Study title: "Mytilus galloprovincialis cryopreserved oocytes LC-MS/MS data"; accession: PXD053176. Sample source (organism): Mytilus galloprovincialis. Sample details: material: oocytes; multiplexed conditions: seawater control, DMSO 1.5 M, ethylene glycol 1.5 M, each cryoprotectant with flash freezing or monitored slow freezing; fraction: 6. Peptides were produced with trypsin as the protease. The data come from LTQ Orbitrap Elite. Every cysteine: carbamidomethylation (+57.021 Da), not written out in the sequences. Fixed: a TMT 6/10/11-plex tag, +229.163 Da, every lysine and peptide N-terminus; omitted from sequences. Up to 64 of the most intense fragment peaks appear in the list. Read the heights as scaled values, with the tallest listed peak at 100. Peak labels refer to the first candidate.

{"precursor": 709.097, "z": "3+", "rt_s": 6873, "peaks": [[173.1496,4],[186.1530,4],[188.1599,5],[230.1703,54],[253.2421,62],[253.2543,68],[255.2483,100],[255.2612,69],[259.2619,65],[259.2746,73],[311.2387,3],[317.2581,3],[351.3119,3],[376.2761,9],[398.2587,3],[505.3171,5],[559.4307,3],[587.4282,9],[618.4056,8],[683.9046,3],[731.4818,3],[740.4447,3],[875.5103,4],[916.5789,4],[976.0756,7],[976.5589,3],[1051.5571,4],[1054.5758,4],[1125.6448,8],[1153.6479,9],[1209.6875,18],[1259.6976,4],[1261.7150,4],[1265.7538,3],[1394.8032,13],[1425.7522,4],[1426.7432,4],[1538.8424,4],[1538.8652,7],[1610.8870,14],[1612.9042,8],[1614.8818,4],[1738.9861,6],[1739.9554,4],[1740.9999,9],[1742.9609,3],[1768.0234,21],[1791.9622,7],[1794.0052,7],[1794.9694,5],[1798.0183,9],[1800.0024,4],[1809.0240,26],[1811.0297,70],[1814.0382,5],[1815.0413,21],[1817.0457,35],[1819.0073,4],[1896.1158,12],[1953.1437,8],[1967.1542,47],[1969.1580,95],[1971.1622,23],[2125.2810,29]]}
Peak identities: none made
Possible sequences: no reliable match
Precursor neutral mass: 2124.269 Da